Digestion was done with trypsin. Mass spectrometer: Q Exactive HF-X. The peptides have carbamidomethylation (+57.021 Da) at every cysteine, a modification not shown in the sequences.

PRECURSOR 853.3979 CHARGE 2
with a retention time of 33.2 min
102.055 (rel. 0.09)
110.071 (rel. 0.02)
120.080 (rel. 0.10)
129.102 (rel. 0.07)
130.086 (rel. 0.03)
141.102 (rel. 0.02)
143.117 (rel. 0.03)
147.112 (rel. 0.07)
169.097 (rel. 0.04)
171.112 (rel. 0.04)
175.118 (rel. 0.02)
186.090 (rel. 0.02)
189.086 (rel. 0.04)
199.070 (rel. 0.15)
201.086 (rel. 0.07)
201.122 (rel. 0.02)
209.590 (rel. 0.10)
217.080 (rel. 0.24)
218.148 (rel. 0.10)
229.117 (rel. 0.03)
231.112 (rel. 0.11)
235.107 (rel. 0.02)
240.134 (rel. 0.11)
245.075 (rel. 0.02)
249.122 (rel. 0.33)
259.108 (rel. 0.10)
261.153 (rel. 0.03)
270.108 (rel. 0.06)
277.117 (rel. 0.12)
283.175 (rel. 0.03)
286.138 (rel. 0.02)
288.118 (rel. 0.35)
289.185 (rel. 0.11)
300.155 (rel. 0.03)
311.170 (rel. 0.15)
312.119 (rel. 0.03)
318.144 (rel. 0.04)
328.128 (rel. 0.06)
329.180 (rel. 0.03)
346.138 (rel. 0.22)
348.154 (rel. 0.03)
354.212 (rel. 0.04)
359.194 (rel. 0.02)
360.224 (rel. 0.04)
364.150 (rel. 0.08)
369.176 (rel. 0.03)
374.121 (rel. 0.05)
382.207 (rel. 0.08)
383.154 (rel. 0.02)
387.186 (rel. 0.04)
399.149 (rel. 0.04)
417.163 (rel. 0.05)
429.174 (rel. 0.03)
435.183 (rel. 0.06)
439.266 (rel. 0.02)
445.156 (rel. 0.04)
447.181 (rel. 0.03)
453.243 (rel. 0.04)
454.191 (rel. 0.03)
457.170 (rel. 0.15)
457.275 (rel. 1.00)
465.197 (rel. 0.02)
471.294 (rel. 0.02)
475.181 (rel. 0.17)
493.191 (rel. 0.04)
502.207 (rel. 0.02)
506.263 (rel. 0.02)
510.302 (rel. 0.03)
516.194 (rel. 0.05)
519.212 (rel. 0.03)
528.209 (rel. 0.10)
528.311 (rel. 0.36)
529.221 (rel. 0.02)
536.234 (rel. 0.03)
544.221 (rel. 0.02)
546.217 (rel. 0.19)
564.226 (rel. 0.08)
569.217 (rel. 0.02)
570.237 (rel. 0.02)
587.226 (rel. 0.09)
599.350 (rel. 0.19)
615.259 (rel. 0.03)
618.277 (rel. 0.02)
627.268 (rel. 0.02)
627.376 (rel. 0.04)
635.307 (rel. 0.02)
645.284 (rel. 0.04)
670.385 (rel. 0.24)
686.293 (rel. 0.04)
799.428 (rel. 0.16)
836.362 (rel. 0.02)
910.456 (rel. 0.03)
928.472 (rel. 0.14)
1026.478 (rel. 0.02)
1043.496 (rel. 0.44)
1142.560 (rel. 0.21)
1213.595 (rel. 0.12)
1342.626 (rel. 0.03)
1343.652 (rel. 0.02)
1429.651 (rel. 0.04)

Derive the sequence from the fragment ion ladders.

The neutral mass of the precursor (m/z 853.3979, 2+) is 1704.781 Da.

y series (read from the C-terminus; start 19.018, water plus a proton):
y1 147.112: +128.094 = K
y2 218.148: +71.036 = A
y3 289.185: +71.037 = A
y4 360.224: +71.039 = A
y5 457.275: +97.051 = P
y6 528.311: +71.036 = A
y7 599.350: +71.039 = A
y8 670.385: +71.035 = A
y9 799.428: +129.043 = E
y10 928.472: +129.044 = E
y11 1043.496: +115.024 = D
y12 1142.560: +99.064 = V
y13 1213.595: +71.035 = A
y14 1342.626: +129.031 = E
From the final y ion to the whole peptide (MH+): 363.16 = residues left unassigned

b series, N-terminal residue first, counted from a proton (1.007):
b2 277.117: +276.110 = a gap that could be E + F
b3 364.150: +87.033 = S
b4 493.191: +129.041 = E
b5 564.226: +71.035 = A

The steps fix (276.110 Da)SEAVDEEAAAPAAAK, where a mass stands for residues that they leave open.

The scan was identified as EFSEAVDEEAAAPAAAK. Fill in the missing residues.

Gap 276.110 -> EF (276.111)
The peptide's calculated mass is 1704.784 Da.

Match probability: 0.99
Annotation: a1 (102.055), imm(F) (120.080), y1-H2O (129.102), y1-NH3 (130.086), int(AP-CO) (141.102), int(AV-CO) (143.117), y1 (147.112), int(AP) (169.097), int(AV) (171.112), int(SE-CO) (189.086), int(SE-H2O) (199.070), int(EA) (201.086), y2-NH3 (201.122), int(SE) (217.080), y2 (218.148), int(FS) (235.107), int(AAP) (240.134), int(DE) (245.075), a2 (249.122), b2-H2O (259.108), int(SEA-H2O) (270.108), b2 (277.117), int(AVD) (286.138), int(SEA) (288.118), y3 (289.185), int(EAV) (300.155), int(AAAP) (311.170), b3-H2O (346.138), y4 (360.224), b3 (364.150), int(DEE) (374.121), int(SEAV) (387.186), int(FSEA) (435.183), int(DEEA) (445.156), y5 (457.275), a4 (465.197), b4-H2O (475.181), b4 (493.191), y6 (528.311), a5 (536.234), b5-H2O (546.217), b5 (564.226), y7 (599.350), b6-H2O (645.284), y8 (670.385), y9 (799.428), y10-H2O (910.456), y10 (928.472), y11-NH3 (1026.478), y11 (1043.496), y12 (1142.560), y13 (1213.595), y14 (1342.626)